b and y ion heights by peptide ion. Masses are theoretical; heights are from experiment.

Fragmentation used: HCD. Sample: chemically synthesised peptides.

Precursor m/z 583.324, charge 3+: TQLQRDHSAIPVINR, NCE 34
[
175.119 [110] (y1)
230.114 [180] (b2)
289.162 [30] (y2)
299.687 [170] (y5²⁺)
343.198 [20] (b3)
402.246 [120] (y3)
440.225 [170] (b7²⁺)
483.741 [360] (b8²⁺)
501.314 [100] (y4)
519.260 [250] (b9²⁺)
575.802 [40] (b10²⁺)
598.367 [1000] (y5)
639.357 [20] (y11²⁺)
703.387 [50] (y12²⁺)
711.451 [70] (y6)
742.384 [60] (b6)
759.929 [180] (y13²⁺)
782.488 [80] (y7)
823.958 [10] (y14²⁺)
869.520 [70] (y8)
879.443 [20] (b7)
1037.512 [30] (b9)
1150.596 [20] (b10)
]

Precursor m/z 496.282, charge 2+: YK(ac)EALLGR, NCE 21
[
175.119 [10] (y1)
232.140 [110] (y2)
334.176 [530] (b2)
345.224 [110] (y3)
414.751 [160] (y7²⁺)
458.309 [90] (y4)
463.219 [160] (b3)
529.346 [240] (y5)
534.256 [50] (b4)
647.340 [40] (b5)
658.388 [1000] (y6)
760.424 [40] (b6)
828.494 [80] (y7)
]

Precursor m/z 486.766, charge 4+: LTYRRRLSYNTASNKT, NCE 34
[
120.066 [470] (y1)
215.139 [40] (b2)
248.160 [190] (y2)
260.640 [20] (y5²⁺)
282.840 [20] (b6³⁺)
349.545 [100] (b8³⁺)
362.203 [50] (y3)
403.900 [60] (b9³⁺)
423.756 [30] (b6²⁺)
441.914 [610] (b10³⁺)
449.235 [290] (y4)
475.597 [1000] (b11³⁺)
480.299 [10] (b7²⁺)
499.276 [570] (b12³⁺)
520.273 [130] (y5)
522.953 [110] (y13³⁺)
523.815 [30] (b8²⁺)
528.286 [470] (b13³⁺)
534.303 [140] (b4)
566.301 [480] (b14³⁺)
577.308 [20] (y14³⁺)
605.346 [150] (b9²⁺)
608.999 [70] (b15³⁺)
621.320 [40] (y6)
662.368 [460] (b10²⁺)
712.891 [120] (b11²⁺)
748.410 [240] (b12²⁺)
783.927 [160] (y13²⁺)
791.926 [70] (b13²⁺)
848.948 [90] (b14²⁺)
]

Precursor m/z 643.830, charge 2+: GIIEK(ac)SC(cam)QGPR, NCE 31
[
171.113 [220] (b2)
175.119 [30] (y1)
272.172 [110] (y2)
284.197 [170] (b3)
329.193 [260] (y3)
413.239 [140] (b4)
437.714 [140] (y7²⁺)
457.252 [100] (y4)
502.235 [70] (y8²⁺)
558.777 [120] (y9²⁺)
583.345 [20] (b5)
617.282 [250] (y5)
670.377 [20] (b6)
704.314 [1000] (y6)
874.420 [770] (y7)
1003.463 [960] (y8)
1116.547 [340] (y9)
]

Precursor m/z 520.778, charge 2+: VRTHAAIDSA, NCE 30
[
177.087 [220] (y2)
256.177 [20] (b2)
283.164 [240] (b5²⁺)
292.114 [90] (y3)
318.682 [670] (b6²⁺)
375.224 [240] (b7²⁺)
405.198 [20] (y4)
432.738 [1000] (b8²⁺)
476.254 [320] (b9²⁺)
494.283 [130] (b4)
547.272 [20] (y6)
565.320 [140] (b5)
636.358 [380] (b6)
749.442 [200] (b7)
864.469 [210] (b8)
951.501 [10] (b9)
]